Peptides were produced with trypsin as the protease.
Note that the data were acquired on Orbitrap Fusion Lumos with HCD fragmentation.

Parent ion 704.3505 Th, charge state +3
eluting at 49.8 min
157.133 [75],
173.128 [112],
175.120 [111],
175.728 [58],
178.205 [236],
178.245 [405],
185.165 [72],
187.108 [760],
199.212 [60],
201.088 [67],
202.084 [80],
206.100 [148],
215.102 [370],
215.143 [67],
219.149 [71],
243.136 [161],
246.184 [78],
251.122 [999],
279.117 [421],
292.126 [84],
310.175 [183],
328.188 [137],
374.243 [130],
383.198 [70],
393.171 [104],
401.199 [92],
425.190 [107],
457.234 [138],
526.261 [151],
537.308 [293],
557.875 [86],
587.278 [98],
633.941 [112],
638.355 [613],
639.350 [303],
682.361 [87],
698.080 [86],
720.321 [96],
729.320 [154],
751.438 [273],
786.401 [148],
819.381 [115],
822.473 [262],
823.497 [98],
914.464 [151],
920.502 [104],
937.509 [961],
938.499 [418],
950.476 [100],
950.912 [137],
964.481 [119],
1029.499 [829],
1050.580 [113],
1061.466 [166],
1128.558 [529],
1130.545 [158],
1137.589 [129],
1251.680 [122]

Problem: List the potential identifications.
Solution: DVLEANSMNSIDAITYQVK [secure, 99%]

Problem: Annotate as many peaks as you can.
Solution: a2 (187.11) | b2 (215.10) | y2 (246.18) | b3-H2O (310.18) | b3 (328.19) | y3 (374.24) | b4 (457.23) | y4 (537.31) | y5 (638.36) | y6 (751.44) | y7 (822.47) | y8 (937.51) | y9 (1050.58) | b10 (1061.47) | y11 (1251.68)

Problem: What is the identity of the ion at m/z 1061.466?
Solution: m/z 1061.466 is due to b10, that is, the first 10 residues (DVLEANSMNS), charge 1+.

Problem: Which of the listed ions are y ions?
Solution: y2, y3, y4, y5, y6, y7, y8, y9 and y11.